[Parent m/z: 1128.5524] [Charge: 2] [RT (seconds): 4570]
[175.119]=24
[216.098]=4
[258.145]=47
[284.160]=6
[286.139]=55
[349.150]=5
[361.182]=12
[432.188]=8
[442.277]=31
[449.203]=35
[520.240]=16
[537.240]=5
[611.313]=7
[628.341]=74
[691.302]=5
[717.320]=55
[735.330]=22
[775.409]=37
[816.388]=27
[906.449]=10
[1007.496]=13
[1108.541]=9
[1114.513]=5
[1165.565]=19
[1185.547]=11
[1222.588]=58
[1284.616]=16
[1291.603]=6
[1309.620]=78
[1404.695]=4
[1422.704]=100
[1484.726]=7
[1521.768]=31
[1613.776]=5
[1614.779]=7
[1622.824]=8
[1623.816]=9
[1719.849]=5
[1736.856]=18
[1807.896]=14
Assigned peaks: 175.119 = y1, 361.182 = y3, 628.341 = y6, 775.409 = y7, 906.449 = y8, 1007.496 = y9, 1108.541 = y10, 1165.565 = y11, 1222.588 = y12, 1309.620 = y13, 1422.704 = y14, 1521.768 = y15, 1622.824 = y16, 1736.856 = y17, 1807.896 = y18, 286.139 = b2, 449.203 = b3, 520.240 = b4, 735.330 = b6, 611.313 = y6-NH3, 1291.603 = y13-H2O, 1404.695 = y14-H2O, 1719.849 = y17-NH3, 717.320 = b6-H2O, 816.388 = b7-H2O, 258.145 = a2, 216.098 = internal NT, 349.150 = internal YAN, 1623.816 = y16 M+1
Candidates, best first:
* [Carbamidomethyl]-DLYANTVLSGGTTMFPGIADR (70%)
Measured neutral mass: 2255.090 Da

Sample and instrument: Species sampled: Schistosoma mansoni. Sample conditions: material: esophageal fragment; time: adult, 45 days after mouse infection. The sample was digested using trypsin.